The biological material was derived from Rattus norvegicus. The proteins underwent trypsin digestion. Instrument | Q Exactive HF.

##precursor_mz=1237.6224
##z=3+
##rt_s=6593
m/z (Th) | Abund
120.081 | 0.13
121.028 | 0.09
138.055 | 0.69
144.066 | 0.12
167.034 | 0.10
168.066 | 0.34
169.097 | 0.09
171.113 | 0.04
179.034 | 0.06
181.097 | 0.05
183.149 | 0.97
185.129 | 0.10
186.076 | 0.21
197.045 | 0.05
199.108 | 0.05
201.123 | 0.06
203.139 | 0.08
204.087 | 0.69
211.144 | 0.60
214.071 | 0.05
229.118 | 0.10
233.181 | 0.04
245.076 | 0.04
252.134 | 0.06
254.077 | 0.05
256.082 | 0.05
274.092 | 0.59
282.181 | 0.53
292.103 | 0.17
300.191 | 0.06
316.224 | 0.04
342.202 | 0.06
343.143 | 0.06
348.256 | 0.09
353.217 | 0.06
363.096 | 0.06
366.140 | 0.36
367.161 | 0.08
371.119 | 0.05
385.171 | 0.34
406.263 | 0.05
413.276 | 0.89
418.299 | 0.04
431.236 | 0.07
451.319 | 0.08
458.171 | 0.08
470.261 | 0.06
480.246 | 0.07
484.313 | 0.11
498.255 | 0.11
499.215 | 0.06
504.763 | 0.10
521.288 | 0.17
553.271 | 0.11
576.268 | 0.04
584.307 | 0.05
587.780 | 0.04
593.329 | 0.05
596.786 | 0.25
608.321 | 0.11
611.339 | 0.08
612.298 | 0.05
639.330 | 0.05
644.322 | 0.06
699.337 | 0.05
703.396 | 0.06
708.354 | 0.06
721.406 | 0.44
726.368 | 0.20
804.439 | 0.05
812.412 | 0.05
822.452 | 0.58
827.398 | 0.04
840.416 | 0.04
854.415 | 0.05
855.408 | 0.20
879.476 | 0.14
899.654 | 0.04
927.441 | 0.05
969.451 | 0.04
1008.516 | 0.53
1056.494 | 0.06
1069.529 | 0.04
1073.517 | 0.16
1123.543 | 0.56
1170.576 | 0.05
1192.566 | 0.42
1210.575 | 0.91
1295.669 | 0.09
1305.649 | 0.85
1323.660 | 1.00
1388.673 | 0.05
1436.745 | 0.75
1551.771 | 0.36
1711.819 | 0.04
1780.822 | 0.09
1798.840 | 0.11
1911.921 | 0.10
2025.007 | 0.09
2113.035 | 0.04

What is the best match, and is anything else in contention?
{"(tmtpro)-TDSLTGEDSLLDC(cam)SLLSNPTADLLDEFAPIAL": "secure, 99%"}

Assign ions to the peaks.
120.081 = imm. F; 169.097 = AP internal; 171.113 = PT-CO internal; 181.097 = PT-H2O internal; 183.149 = PI-CO internal; 185.129 = y2-H2O; 199.108 = PT internal; 201.123 = SL internal; 203.139 = y2; 211.144 = PI internal; 229.118 = LD internal; 245.076 = ED internal; 282.181 = API internal; 316.224 = y3; 342.202 = LLD internal; 353.217 = APIA internal; 363.096 = DC(cam)S internal; 385.171 = PTAD internal; 406.263 = b1; 413.276 = y4; 484.313 = y5; 498.255 = PTADL internal; 521.288 = b2; 608.321 = b3; 611.339 = PTADLL internal; 703.396 = b4-H2O; 721.406 = b4; 804.439 = b5-H2O; 822.452 = b5; 879.476 = b6; 1008.516 = b7; 1123.543 = b8; 1192.566 = b9-H2O; 1210.575 = b9; 1295.669 = a10; 1305.649 = b10-H2O; 1323.660 = b10; 1436.745 = b11; 1551.771 = b12; 1780.822 = b14-H2O; 1798.840 = b14; 1911.921 = b15; 2025.007 = b16